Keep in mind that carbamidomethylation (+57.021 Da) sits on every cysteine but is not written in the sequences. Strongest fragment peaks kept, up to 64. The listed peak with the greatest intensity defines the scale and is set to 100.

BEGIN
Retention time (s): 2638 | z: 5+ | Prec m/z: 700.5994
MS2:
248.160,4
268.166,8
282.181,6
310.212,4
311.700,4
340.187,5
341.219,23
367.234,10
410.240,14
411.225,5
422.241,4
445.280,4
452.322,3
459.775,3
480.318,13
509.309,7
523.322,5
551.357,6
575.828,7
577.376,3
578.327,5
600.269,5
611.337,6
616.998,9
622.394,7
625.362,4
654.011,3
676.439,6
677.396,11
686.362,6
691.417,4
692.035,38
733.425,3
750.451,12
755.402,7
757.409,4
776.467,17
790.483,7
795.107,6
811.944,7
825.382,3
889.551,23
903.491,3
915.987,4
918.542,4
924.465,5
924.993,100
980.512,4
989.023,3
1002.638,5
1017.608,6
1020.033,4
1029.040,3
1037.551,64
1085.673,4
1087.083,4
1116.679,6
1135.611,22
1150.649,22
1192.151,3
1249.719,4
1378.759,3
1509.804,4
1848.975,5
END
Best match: NILPLAQPAVVLPVPQPEIMEVPKAKDTVYTK [0.99]
PTMs: none; Calculated mass: 3497.9571 Da; Precursor error: +1.0 ppm; Neutral mass: 3497.961 Da
Peak annotations: 248.160 -> y2, 268.166 -> int PAV, 282.181 -> int PLA, 310.212 -> int VLP, 340.187 -> int PEI, 341.219 -> b3, 367.234 -> int PAVV, 410.240 -> int PLAQ, 411.225 -> y3, 422.241 -> int PVPQ, 480.318 -> int PAVVL, 551.357 -> b5, 575.828 -> y10^2, 577.376 -> int PAVVLP, 578.327 -> int PLAQPA, 600.269 -> int PEIME, 611.337 -> y5, 616.998 -> y16^3, 622.394 -> b6, 625.362 -> y11^2, 692.035 -> y18^3, 733.425 -> b7-NH3, 750.451 -> b7, 755.402 -> y13^2, 757.409 -> y20^3, 795.107 -> y21^3, 811.944 -> y14^2, 915.987 -> y16-H2O^2, 918.542 -> b9, 924.993 -> y16^2, 980.512 -> y17-NH3^2, 989.023 -> y17^2, 1017.608 -> b10, 1029.040 -> y18-NH3^2, 1037.551 -> y18^2, 1087.083 -> y19^2, 1116.679 -> b11, 1135.611 -> y20^2, 1150.649 -> y10, 1192.151 -> y21^2, 1249.719 -> y11, 1378.759 -> y12, 1509.804 -> y13, 1848.975 -> y16

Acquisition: Organism: Homo sapiens. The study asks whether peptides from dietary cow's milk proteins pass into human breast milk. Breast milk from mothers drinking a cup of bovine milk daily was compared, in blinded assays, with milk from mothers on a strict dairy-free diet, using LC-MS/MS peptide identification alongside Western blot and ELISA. Conditions of this sample: material: breast milk. Fragmentation type: HCD.